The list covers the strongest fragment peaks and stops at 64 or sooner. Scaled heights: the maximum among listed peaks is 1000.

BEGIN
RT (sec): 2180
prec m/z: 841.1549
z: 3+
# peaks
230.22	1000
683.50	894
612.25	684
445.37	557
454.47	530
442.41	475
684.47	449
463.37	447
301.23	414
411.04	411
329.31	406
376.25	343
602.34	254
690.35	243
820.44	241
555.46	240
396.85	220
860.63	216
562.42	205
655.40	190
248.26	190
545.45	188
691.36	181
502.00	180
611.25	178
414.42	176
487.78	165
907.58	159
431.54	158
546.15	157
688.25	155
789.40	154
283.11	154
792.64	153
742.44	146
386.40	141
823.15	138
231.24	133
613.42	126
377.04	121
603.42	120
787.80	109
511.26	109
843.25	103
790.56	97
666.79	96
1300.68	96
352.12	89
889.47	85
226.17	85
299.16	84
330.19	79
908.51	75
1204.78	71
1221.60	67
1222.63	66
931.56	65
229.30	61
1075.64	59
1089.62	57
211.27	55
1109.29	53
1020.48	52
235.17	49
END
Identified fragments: 301.23 [a1] | 329.31 [b1] | 376.25 [y1] | 411.04 [b6 2+] | 414.42 [a2] | 442.41 [b2] | 445.37 [y2-H2O or b7-H2O 2+] | 454.47 [b7 2+] | 463.37 [y2] | 545.45 [y3-NH3 or b9-H2O 2+] | 555.46 [b3] | 562.42 [y3] | 602.34 [y11 2+] | 683.50 [b5] | 684.47 [b5 isotope] | 690.35 [y4] | 742.44 [y14-H2O 2+] | 789.40 [y5] | 790.56 [y5 isotope] | 820.44 [b6] | 860.63 [y6] | 907.58 [b7] | 908.51 [b7 isotope] | 931.56 [y7] | 1075.64 [y9] | 1089.62 [b9-H2O] | 1204.78 [b10-NH3]
Best candidate: [TMT6plex]-VLLGAHSLSNPGAGSAAVQVSK[TMT6plex], probability 0.99
Calculated monoisotopic mass: 2520.4430 Da | Error: -0.0 ppm | Protein match: Chymotrypsin-like elastase family member 2A (Cela2a, P05208) | Residues: 85-106 | Organism: Mus musculus | Residues the ladder does not order: G4-A5, L8-P11, G12-A13, G14-S15

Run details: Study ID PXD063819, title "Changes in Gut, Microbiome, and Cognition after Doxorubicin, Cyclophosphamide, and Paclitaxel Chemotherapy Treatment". The material is from Mus musculus. The enzyme used for digestion was trypsin. Which instrument? Orbitrap Eclipse. MS2 resolution: low (0.5 m/z tolerance).